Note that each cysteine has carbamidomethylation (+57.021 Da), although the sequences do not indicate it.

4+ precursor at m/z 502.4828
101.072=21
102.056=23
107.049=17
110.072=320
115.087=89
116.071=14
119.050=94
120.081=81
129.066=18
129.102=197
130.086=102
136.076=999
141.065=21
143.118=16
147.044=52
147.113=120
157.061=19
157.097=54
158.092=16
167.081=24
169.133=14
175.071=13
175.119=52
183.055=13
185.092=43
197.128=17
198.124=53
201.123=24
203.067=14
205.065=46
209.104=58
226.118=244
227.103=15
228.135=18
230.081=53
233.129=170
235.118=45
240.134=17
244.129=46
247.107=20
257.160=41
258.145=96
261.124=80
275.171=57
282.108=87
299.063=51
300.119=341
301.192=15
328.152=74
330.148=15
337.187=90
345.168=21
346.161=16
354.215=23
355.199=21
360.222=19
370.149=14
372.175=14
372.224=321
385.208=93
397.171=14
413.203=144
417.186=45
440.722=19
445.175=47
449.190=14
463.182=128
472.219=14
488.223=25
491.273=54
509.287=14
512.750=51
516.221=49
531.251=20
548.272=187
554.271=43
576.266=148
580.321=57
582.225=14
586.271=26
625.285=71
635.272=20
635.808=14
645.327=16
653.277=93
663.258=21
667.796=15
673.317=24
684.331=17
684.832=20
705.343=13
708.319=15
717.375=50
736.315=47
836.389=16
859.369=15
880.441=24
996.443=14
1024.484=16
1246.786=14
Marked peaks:
  101.072 imm Q
  110.072 imm H
  129.102 y1-H2O
  130.086 y1-NH3
  136.076 imm Y
  147.113 y1
  157.097 int PS-CO
  167.081 int PS-H2O
  175.071 int SD-CO
  185.092 int PS
  198.124 int PQ-CO
  203.067 int SD
  205.065 int M[Oxidation]G
  209.104 int HA
  226.118 int PQ
  233.129 a2
  235.118 int HP
  257.160 y2-H2O
  258.145 y2-NH3
  261.124 b2
  275.171 y2
  282.108 int PSD-H2O
  300.119 int PSD
  330.148 b3-H2O
  346.161 int HAH
  354.215 y3-H2O
  355.199 y3-NH3
  372.224 y3
  413.203 int PSDL
  440.722 y7²⁺
  445.175 b4-H2O
  463.182 b4
  491.273 y4-H2O
  509.287 y4
  512.750 y9²⁺
  548.272 a5
  554.271 y10-CH4SO²⁺
  576.266 b5
  580.321 y5
  586.271 y10²⁺
  645.327 a6
  667.796 y11²⁺
  673.317 b6
  717.375 y6
  836.389 b7
  880.441 y7
  1024.484 y9
First choice: YPSDLPYM[Oxidation]GSYHAHPQK
Assignment confidence: near certain, 99%
Molecular formula: C91H127N23O27S; Monoisotopic mass: 2005.8992 Da; Mass error: +1.4 ppm; Explained intensity: 73%; Cleavages seen: 13 of 16; Species: Homo sapiens; Residues the ladder does not order: Y1-P2, S3-D4, G9-S10

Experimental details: In terms of species, the sample is from Homo sapiens. Recorded for this sample: strain: HUVEC (primary human umbilical vein endothelial cells); material: endothelial cells; treatment: interleukin 1-beta; extract: nuclear protein fraction; method: label-free DDA, Q Exactive. Digested with trypsin. Fragmentation type: HCD.